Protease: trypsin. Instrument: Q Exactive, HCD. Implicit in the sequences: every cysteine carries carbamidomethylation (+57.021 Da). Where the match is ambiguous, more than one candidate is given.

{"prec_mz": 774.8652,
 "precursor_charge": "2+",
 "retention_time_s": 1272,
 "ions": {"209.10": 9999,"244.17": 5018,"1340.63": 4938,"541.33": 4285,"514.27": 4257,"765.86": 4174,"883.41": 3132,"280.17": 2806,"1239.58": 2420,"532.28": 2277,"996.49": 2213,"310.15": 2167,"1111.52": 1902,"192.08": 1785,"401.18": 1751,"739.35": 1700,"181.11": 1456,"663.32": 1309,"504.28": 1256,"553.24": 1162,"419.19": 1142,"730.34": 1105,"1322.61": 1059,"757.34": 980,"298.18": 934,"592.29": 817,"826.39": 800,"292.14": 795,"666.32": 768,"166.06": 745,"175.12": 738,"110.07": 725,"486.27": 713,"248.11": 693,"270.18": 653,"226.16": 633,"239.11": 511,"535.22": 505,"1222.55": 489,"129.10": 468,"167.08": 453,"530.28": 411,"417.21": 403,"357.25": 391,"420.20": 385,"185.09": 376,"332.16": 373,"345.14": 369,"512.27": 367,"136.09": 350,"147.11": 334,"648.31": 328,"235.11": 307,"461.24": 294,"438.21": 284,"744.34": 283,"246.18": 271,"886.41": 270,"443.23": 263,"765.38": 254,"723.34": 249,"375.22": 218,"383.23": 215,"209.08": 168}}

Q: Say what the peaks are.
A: y1 = 175.12; y5 = 592.29; y6 = 663.32; y7 = 826.39; y8 = 883.41; y9 = 996.49; y10 = 1111.52; y11 = 1239.58; y12 = 1340.63; y13^2 = 739.35; b2 = 209.10; b3 = 310.15; b4 = 438.21; b5 = 553.24; b6 = 666.32; b7 = 723.34; b8 = 886.41; y11-NH3 = 1222.55; y12-H2O = 1322.61; y13-H2O^2 = 730.34; b3-H2O = 292.14; b4-H2O = 420.20; b6-H2O = 648.31; a2 = 181.11; prec-H2O^2 = 765.86; YA internal = 235.11; HT internal = 239.11; TQD internal = 345.14; immonium H = 110.07

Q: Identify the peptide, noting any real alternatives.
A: AHTQDLGYAGSCIR
Probability correct: 99%

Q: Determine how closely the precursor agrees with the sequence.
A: Theoretical m/z 774.8648; mass error +0.5 ppm.

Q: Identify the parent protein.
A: Collagen IV NC1 domain-containing protein (PSYICH_LOCUS8565, A0A9P0D0J9), residues 1882 to 1895.

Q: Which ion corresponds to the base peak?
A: The ion at m/z 209.10 is b2, corresponding to the first 2 residues (AH), charge 1+.